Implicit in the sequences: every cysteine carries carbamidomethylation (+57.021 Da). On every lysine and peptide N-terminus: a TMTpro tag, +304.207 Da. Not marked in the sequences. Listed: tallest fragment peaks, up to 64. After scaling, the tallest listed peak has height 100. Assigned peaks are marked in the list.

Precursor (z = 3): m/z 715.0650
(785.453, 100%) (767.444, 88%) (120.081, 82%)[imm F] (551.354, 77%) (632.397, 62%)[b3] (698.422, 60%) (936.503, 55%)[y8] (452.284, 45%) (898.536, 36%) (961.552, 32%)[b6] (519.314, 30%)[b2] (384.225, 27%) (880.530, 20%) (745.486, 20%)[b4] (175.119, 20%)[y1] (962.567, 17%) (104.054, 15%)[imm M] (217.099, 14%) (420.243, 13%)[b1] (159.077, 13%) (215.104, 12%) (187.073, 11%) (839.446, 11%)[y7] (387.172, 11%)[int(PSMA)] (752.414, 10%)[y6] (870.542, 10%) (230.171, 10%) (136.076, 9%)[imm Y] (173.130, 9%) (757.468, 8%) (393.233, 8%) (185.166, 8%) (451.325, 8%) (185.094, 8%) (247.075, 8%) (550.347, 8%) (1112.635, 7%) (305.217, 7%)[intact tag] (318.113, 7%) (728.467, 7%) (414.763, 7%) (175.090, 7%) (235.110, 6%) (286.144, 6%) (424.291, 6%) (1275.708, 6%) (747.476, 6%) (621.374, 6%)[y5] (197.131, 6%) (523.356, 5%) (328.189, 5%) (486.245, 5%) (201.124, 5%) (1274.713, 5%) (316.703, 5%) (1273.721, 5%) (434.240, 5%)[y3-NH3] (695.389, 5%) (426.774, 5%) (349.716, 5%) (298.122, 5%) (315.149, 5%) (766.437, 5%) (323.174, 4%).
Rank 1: DVLLTDFVPSMAVYIR - high
Modifications: only the fixed ones
Elemental formula: C93[13C]7H160N20[15N]2O27S
Share of listed intensity explained: 34%
Backbone bonds with an ion: 10 of 15
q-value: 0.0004
Order taken from the database: T5-D6, F7-V8, A12-I15

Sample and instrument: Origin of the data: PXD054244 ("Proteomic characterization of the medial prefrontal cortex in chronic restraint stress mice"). Biological source: Mus musculus. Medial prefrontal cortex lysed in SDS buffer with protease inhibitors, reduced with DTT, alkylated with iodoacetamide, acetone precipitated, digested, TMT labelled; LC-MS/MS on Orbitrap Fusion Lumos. Cleavage enzyme: trypsin. The spectra were recorded on Orbitrap Fusion Lumos.